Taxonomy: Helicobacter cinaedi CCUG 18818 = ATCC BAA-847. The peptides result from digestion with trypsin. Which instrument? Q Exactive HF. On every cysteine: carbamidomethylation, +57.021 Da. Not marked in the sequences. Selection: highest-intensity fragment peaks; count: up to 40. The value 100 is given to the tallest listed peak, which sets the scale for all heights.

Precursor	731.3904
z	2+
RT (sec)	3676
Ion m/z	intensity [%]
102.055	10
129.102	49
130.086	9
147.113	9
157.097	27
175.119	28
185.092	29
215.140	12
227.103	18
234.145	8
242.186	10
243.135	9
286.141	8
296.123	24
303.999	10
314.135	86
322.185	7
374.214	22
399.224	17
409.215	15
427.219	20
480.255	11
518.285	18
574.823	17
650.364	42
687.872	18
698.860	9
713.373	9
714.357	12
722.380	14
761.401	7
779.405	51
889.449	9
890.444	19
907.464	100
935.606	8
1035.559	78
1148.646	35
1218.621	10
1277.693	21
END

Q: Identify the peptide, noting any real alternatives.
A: SPELKQEGLASFR
Assignment confidence: very high

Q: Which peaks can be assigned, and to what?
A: [(907.464, "y8"), (314.135, "b3"), (1035.559, "y9"), (779.405, "y7"), (650.364, "y6"), (1148.646, "y10"), (185.092, "b2"), (175.119, "y1"), (157.097, "a2"), (296.123, "b3-H2O"), (1277.693, "y11"), (427.219, "b4"), (890.444, "y8-NH3"), (687.872, "y12^2+"), (227.103, "internal PE"), (518.285, "y9^2+"), (574.823, "y10^2+"), (399.224, "a4"), (409.215, "y3"), (722.380, "prec-H2O^2+"), (215.140, "internal EL-CO"), (480.255, "y4"), (102.055, "immonium E"), (242.186, "internal LK"), (243.135, "internal EL"), (889.449, "y8-H2O"), (286.141, "a3"), (322.185, "y2"), (761.401, "y7-H2O")]

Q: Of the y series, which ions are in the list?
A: y1, y2, y3, y4, y6, y7, y8, y9, y10, y11 and y12.